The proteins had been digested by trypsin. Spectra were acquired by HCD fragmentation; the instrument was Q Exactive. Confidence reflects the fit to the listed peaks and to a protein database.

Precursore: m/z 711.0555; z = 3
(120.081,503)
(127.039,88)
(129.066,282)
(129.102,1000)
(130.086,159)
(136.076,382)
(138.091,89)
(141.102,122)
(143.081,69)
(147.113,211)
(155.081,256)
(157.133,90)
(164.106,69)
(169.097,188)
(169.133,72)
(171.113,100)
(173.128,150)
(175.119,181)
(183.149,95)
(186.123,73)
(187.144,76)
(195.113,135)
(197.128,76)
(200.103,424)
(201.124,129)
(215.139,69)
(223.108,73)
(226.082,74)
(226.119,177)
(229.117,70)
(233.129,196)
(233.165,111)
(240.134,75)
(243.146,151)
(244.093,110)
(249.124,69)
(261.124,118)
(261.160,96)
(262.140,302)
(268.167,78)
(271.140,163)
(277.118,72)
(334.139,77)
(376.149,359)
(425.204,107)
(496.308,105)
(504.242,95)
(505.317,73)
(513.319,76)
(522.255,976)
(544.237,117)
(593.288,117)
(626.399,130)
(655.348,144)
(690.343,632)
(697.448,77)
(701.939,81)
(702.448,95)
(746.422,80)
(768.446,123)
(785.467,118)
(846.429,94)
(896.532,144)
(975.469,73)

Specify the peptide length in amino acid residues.
Peptide length = 20 residues.

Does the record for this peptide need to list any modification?
No, none.

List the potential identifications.
GAAALDRIKLFEGVPAPYDK
Probability correct: 0.99

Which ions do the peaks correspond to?
y1 (147.113) | y2 (262.140) | y3 (425.204) | y4 (522.255) | y5 (593.288) | y6 (690.343) | y8 (846.429) | y9 (975.469) | b2 (129.066) | b3 (200.103) | b4 (271.140) | b7 (655.348) | b8 (768.446) | b9 (896.532) | b10²⁺ (505.317) | y1-H2O (129.102) | y1-NH3 (130.086) | y4-H2O (504.242) | b10-H2O²⁺ (496.308) | a4 (243.146) | int(PA-CO) (141.102) | int(AA) (143.081) | int(PA) (169.097) | int(VP-CO) (169.133) | int(VP) (197.128) | int(LD-CO) (201.124) | int(LD) (229.117) | int(PY-CO) (233.129) | int(LF-CO) (233.165) | int(FE-CO) (249.124) | int(PY) (261.124) | int(LF) (261.160) | int(VPA) (268.167) | int(FE) (277.118) | int(FEG) (334.139) | int(PYD) (376.149) | int(PAPYD) (544.237) | immonium F (120.081) | immonium Y (136.076)

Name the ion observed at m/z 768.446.
Identity of m/z 768.446: b8 - the first 8 residues (GAAALDRI), charge 1+.

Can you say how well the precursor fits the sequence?
From the calculated m/z, 711.0564, an error of -1.3 ppm follows.

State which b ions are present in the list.
b2, b3, b4, b7, b8, b9 and b10.